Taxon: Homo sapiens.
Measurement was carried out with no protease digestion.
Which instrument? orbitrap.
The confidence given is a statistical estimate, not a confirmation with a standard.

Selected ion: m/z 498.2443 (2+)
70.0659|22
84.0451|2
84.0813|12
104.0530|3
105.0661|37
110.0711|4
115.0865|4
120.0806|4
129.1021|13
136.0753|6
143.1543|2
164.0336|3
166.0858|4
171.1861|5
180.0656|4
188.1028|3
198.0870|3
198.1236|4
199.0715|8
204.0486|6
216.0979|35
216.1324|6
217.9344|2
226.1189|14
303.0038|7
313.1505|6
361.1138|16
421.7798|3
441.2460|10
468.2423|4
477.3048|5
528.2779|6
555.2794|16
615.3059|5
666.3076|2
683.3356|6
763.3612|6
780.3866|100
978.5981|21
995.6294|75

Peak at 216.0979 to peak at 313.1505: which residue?
A difference of 97.0526 is observed; it matches proline (P), residue mass 97.0528.

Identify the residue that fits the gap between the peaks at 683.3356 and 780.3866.
A gap of 97.0510 fits proline (P), residue mass 97.0528.

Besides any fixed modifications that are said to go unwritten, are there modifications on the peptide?
No modifications to list.

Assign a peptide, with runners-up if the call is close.
SQPQSKSSF
Reliability: secure, 99%
Alternatives: nothing close

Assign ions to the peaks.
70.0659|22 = immonium P
84.0451|2 = immonium Q-NH3
84.0813|12 = immonium K-NH3
104.0530|3 = n/a
105.0661|37 = n/a
110.0711|4 = n/a
115.0865|4 = n/a
120.0806|4 = immonium F
129.1021|13 = n/a
136.0753|6 = n/a
143.1543|2 = n/a
164.0336|3 = n/a
166.0858|4 = y1
171.1861|5 = n/a
180.0656|4 = n/a
188.1028|3 = a2
198.0870|3 = b2-H2O
198.1236|4 = int. QP-CO
199.0715|8 = b2-NH3
204.0486|6 = n/a
216.0979|35 = b2
216.1324|6 = int. SK
217.9344|2 = n/a
226.1189|14 = int. QP
303.0038|7 = n/a
313.1505|6 = b3
361.1138|16 = n/a
421.7798|3 = n/a
441.2460|10 = int. PQSK
468.2423|4 = y4
477.3048|5 = n/a
528.2779|6 = int. PQSKS
555.2794|16 = y5
615.3059|5 = int. PQSKSS
666.3076|2 = y6-NH3
683.3356|6 = y6
763.3612|6 = y7-NH3
780.3866|100 = y7
978.5981|21 = n/a
995.6294|75 = n/a

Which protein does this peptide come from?
NF-kappa-B inhibitor-interacting Ras-like protein 1 (NKIRAS1, Q9NYS0), residues 169 to 177.